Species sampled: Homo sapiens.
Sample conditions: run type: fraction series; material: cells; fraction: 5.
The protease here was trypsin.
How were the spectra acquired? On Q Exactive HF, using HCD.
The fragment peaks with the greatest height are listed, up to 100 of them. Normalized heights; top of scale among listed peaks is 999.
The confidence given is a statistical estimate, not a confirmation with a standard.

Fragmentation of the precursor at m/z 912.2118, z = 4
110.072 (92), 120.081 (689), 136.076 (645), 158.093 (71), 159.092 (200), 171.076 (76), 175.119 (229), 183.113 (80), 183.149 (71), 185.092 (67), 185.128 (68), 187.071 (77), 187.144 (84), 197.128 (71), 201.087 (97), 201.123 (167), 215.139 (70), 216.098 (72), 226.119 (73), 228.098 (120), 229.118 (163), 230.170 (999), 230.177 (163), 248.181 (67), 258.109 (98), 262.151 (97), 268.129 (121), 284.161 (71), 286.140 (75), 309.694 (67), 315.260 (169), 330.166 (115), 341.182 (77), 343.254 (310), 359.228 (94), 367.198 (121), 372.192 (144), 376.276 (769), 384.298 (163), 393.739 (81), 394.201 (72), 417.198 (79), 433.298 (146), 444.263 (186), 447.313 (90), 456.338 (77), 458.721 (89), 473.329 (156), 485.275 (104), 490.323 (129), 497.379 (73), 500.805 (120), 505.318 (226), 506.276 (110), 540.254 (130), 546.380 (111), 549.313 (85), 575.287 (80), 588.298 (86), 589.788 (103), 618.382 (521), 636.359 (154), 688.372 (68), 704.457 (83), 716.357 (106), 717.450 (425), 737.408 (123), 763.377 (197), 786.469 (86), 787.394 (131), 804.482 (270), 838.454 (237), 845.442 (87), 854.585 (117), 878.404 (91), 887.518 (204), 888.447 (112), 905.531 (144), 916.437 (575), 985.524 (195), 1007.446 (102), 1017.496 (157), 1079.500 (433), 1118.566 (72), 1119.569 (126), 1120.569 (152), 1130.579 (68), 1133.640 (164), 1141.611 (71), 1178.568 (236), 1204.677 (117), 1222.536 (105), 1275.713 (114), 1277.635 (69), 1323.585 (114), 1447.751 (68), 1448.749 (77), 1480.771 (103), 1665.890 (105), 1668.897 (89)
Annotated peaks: y1 175.12, y2 262.15, y4 506.28, y6 763.38, y7 878.40, y8 1007.45, y10 1222.54, y11 1323.59, b1 343.25, b2 490.32, b3 618.38, b4 717.45, b5 804.48, b6 905.53, b8 1133.64, b9 1204.68, b10 1275.71, y1-NH3 158.09, b5-H2O 786.47, b6-H2O 887.52, a1 315.26, int DAA 258.11, int GVE-H2O 268.13, int GVE 286.14, int TLD 330.17, int STLD 417.20, imm. F 120.08, cleaved tag 230.17
Putative peptide: [+229.1629]-LFQVSTLDAALSGTLSGVEGFTSQEDQEMLSR
Conf.: very strong
Mods: a TMT 6/10/11-plex tag on the N-terminus | Formula: C154[13C]4H254N39[15N]O56S | Calculated monoisotopic mass: 3644.8083 Da | Matched intensity: 38% | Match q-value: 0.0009 | Source protein: DNA replication licensing factor MCM5 (MCM5, P33992) | Location: 643-674 | Species: Homo sapiens | Measured neutral mass: 3644.818 Da | Order taken from the database: L7-D8, L11-F21, S23-Q24, Q27-E28, M29-L30